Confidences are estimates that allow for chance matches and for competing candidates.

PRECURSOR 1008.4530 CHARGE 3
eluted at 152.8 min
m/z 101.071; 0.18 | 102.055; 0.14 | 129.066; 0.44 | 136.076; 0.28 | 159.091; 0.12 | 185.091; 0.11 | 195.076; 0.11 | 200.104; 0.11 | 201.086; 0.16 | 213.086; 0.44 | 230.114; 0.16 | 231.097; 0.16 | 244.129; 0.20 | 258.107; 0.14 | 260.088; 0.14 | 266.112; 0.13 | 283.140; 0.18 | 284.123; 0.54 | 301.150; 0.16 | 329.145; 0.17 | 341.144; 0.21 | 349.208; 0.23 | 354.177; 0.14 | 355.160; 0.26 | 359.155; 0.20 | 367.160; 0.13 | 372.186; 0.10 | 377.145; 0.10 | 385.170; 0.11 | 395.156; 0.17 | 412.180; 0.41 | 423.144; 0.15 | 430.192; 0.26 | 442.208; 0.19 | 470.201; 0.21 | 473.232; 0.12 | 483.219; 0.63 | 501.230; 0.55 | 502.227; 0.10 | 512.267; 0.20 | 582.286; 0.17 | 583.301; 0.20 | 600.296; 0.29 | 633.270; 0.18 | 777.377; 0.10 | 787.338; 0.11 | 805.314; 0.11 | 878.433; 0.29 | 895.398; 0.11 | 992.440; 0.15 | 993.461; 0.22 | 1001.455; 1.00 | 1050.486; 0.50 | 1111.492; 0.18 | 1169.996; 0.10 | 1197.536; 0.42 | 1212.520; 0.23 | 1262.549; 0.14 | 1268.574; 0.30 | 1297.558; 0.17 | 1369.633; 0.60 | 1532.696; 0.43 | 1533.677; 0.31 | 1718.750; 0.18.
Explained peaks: a2 = 101.071, immonium E = 102.055, b2 = 129.066, immonium Y = 136.076, immonium W = 159.091, int(PD-CO) = 185.091, int(AE) = 201.086, int(PD) = 213.086, a3 = 230.114, int(ET) = 231.097, int(TAA) = 244.129, b3 = 258.107, int(SDG) = 260.088, int(PDA) = 284.123, b4-H2O = 341.144, y3 = 349.208, b4 = 359.155, b5-H2O = 412.180, b5 = 430.192, int(PDAW) = 470.201, a6 = 473.232, b6-H2O = 483.219, b6 = 501.230, y4 = 512.267, b7-H2O = 582.286, y5 = 583.301, b7 = 600.296, y7 = 777.377, y8 = 878.433, y16^2 = 895.398, y18-H2O^2 = 992.440, y9 = 993.461, y18^2 = 1001.455, y10 = 1050.486, y20^2 = 1111.492, y11 = 1197.536, y22^2 = 1212.520, y12 = 1268.574, y24^2 = 1297.558, y13 = 1369.633, y14 = 1532.696, y15 = 1718.750
Candidates:
  GAETAAVSDGYPDAWYTAFGDTGHAYTTK [99%]
Mods: none
Matched intensity: 78%
Peptide ends: one end was not made by the enzyme

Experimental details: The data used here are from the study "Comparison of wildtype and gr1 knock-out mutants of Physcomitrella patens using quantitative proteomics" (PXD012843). The sample was taken from Physcomitrium patens. Experimental condition: material: protonema; treatment: low light; mixed genotypes: wild type background (plastid roGFP2 sensor line) and gr1 knockout. The proteins were cleaved with trypsin. Instrument and fragmentation method: Q Exactive, HCD.